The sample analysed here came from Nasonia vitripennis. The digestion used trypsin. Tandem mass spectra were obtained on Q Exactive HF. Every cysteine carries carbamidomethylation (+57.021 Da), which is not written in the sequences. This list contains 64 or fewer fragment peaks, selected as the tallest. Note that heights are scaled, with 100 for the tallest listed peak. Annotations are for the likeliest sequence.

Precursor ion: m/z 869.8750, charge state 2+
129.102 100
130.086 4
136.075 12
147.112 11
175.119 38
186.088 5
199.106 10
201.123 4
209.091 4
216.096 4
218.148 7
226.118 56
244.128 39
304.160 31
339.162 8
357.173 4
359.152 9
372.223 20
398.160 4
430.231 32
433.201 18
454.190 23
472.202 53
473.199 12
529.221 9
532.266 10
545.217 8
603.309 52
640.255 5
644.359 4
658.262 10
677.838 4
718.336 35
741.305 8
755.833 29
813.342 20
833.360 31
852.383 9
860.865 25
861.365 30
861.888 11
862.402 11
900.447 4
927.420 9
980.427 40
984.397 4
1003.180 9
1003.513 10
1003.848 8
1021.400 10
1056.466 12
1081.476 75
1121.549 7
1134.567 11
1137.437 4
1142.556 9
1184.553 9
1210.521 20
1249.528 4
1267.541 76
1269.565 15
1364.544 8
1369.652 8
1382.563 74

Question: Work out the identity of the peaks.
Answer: 175.119 [y1 +R]; 304.160 [y2 +E]; 433.201 [y3 +E]; 532.266 [y4 +V]; 603.309 [y5 +A]; 718.336 [y6 +D]; 833.360 [y7 +D]; 980.427 [y8 +F]; 1081.476 [y9 +T]; 1210.521 [y10 +E]; 1267.541 [y11 +G]; 1382.563 [y12 +D]; 755.833 [y13(2+) +K]; 813.342 [y14(2+) +D]; 357.173 [b3 +[Acetyl]-ADK]; 472.202 [b4 +D]; 529.221 [b5 +G]; 658.262 [b6 +E]; 1021.400 [b9 +TFD]; 1249.528 [y11-18]; 1364.544 [y12-18]; 339.162 [b3-18]; 454.190 [b4-18]; 640.255 [b6-18]; 741.305 [b7-18]; 860.865 [precursor-18(2+)]; 861.365 [precursor-17(2+)]; 244.128 [internal DK]; 359.152 [internal DKD]

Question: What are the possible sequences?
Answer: [Acetyl]-ADKDGETFDDAVEER
Conf.: near certain

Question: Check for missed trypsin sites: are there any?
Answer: 1 missed, following K3.

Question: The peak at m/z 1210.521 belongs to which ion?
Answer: m/z 1210.521: y10, the last 10 residues (ETFDDAVEER), charge 1+.